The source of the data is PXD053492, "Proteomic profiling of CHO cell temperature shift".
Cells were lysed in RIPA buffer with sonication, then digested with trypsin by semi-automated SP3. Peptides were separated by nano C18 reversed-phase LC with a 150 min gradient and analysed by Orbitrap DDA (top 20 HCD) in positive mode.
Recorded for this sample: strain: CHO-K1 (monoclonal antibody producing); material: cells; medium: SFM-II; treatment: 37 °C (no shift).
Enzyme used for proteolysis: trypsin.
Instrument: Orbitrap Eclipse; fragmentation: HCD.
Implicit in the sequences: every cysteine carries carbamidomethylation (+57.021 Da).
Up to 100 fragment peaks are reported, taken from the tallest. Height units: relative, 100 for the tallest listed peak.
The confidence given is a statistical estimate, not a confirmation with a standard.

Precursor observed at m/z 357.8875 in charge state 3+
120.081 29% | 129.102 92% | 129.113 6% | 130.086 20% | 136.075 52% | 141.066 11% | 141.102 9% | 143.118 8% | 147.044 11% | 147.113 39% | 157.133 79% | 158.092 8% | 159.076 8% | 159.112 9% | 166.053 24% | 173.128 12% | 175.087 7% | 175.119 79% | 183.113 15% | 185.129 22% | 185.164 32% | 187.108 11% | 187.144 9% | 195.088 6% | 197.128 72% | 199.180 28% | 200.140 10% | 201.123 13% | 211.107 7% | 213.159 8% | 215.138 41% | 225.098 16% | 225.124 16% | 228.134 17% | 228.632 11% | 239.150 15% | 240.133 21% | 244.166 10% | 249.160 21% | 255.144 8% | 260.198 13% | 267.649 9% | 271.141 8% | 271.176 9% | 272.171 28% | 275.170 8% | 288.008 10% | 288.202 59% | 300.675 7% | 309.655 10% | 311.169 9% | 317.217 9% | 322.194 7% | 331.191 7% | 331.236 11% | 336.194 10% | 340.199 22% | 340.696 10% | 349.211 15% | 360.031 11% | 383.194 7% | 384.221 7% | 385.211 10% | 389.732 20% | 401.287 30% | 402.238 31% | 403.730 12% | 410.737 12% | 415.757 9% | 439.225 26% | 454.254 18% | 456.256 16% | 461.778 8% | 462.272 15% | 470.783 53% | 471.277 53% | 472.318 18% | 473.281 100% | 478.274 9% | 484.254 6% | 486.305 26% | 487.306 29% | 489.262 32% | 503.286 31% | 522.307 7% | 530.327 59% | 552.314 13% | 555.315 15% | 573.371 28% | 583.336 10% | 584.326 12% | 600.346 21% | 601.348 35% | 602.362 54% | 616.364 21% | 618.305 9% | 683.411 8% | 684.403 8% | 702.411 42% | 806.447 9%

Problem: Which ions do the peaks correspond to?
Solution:
* 175.119 = y1
* 288.202 = y2
* 401.287 = y3
* 472.318 = y4
* 573.371 = y5
* 702.411 = y6
* 415.757 = y7(2+)
* 300.675 = b5(2+)
* 336.194 = b6(2+)
* 158.092 = y1-NH3
* 271.176 = y2-NH3
* 684.403 = y6-H2O
* 470.783 = y8-H2O(2+)
* 471.277 = y8-NH3(2+)
* 225.124 = b2-NH3
* 384.221 = b7-NH3(2+)
* 129.113 = immonium R

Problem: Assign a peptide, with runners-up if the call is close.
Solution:
  IQKETALLR, confident, 99%

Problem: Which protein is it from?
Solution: Eukaryotic translation initiation factor 2A (Eif2a, A0A8C2MH21), residues 575 to 583.

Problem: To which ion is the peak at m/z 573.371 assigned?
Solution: It is y5 at m/z 573.371: the last 5 residues (TALLR), charge 1+.